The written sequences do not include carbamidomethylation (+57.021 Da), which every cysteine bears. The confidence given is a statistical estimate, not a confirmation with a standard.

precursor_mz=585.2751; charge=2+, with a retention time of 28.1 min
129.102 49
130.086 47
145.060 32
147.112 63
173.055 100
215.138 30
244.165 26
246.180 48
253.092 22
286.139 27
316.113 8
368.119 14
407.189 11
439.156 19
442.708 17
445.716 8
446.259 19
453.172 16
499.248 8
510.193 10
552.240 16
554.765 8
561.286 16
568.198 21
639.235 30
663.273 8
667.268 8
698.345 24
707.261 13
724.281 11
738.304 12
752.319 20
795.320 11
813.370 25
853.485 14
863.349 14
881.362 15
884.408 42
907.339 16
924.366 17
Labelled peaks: 147.112: y1 | 246.180: y2 | 446.259: y4 | 561.286: y5 | 698.345: y6 | 813.370: y7 | 407.189: y7^2 | 884.408: y8 | 442.708: y8^2 | 499.248: y9^2 | 173.055: b1 | 286.139: b2 | 724.281: b6 | 795.320: b7 | 924.366: b8 | 129.102: y1-H2O | 130.086: y1-NH3 | 145.060: a1 | 253.092: internal DH | 316.113: internal DAE | 368.119: internal DHD | 439.156: internal ADHD | 453.172: internal HDAE
Candidate: (carb)-ELADHDAEVK
Assignment confidence: 0.99
Modifications: carbamylation on the N-terminus
Precursor mass error: -0.3 ppm
Explained intensity: 70%
Cleavages seen: 9 of 9
Protein match: Myosin-binding protein C, cardiac-type (MYBPC3, Q14896)
Position in protein: 386-395

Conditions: Source organism: Homo sapiens. Recorded for this sample: clinical group: histologically normal; time: adult; material: heart; extract: basic reversed-phase peptide fractionation; method: basic reversed-phase fractionation, LTQ Orbitrap Elite; fraction: 21. Fragmentation: HCD.